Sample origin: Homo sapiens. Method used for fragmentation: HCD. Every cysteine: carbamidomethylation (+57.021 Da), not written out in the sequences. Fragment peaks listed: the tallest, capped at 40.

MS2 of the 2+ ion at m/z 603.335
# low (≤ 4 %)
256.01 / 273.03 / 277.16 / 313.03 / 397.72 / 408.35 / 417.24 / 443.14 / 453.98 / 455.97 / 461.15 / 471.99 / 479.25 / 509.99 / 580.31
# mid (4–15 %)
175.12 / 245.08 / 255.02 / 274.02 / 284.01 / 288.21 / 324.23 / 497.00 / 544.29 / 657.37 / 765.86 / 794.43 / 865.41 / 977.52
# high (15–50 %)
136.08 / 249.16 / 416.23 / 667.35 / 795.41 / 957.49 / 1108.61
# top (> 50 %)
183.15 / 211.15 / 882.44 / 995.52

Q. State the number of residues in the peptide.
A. Residues: 10.

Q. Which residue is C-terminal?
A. Arginine (R)

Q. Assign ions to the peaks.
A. y(1) = 175.12, y(2) = 288.21, y(4) = 580.31, y(5) = 667.35, y(6) = 795.41, y(7) = 882.44, y(8) = 995.52, y(9) = 1108.61, b(2) = 211.15, b(3) = 324.23, y(7)-NH3 = 865.41, y(8)-H2O = 977.52, a(2) = 183.15, immonium Y = 136.08

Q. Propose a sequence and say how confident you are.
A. PLLSQSYELR
Estimated probability: 0.99